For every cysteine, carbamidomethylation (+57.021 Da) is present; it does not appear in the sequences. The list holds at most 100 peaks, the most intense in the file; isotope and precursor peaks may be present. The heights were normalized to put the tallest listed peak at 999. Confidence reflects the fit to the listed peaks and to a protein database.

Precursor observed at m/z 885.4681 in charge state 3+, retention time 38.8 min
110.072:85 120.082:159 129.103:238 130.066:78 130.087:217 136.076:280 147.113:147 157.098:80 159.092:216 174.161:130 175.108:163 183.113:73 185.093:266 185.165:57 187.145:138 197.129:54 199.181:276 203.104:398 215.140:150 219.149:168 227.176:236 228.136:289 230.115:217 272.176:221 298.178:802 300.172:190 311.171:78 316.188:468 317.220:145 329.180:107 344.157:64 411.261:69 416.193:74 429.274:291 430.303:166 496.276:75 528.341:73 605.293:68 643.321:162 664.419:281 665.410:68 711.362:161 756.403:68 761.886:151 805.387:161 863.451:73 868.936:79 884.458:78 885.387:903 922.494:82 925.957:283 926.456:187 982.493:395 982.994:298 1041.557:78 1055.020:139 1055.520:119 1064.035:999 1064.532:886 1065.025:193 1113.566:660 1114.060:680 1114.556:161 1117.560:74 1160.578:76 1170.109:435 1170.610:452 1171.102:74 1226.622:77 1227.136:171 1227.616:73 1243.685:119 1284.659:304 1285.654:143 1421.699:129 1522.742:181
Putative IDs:
- TTILVYLNDVTHGGETEFPHLGLK: 99%
Elemental formula: C121H188N30O37
Mass error: +2.7 ppm
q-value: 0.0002
From protein: 2OG-Fe(II) oxygenase family protein (BN1205_084230, V4ZFB1)
Location: 591-614
Organism: Toxoplasma gondii
Peak identities:
mz,ion
110.07,imm H
120.08,imm F
129.10,y1-H2O
130.09,y1-NH3
136.08,imm Y
147.11,y1
175.11,a2
185.09,b2-H2O
187.15,internal TI-CO
197.13,internal TI-H2O
199.18,internal IL-CO
203.10,b2
215.14,internal TI
227.18,internal IL
228.14,internal LN
298.18,b3-H2O
316.19,b3
317.22,y3
411.26,b4-H2O
429.27,b4
430.30,y4
528.34,b5
664.42,y6
711.36,y13++
761.89,y14++
868.94,y16++
925.96,y17++
926.46,y17++ 13C
982.49,y18++
982.99,y18++ 13C
1055.02,y19-H2O++
1055.52,y19-H2O++ 13C
1064.04,y19++
1064.53,y19++ 13C
1065.03,y19++ 13C2
1113.57,y20++
1114.06,y20++ 13C
1114.56,y20++ 13C2
1160.58,b21-H2O++
1170.11,y21++
1170.61,y21++ 13C
1284.66,y12
1285.65,y12 13C
1421.70,y13

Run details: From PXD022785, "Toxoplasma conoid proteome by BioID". The analysed material came from Toxoplasma gondii RH. Sample conditions: strain: RH Δku80 TATi; material: tachyzoites; treatment: biotin; dose: 150 µM; time: 24 h; medium: ED1 medium in human foreskin fibroblasts; extract: streptavidin pulldown. Protease used: trypsin. Analysis was carried out on Q Exactive.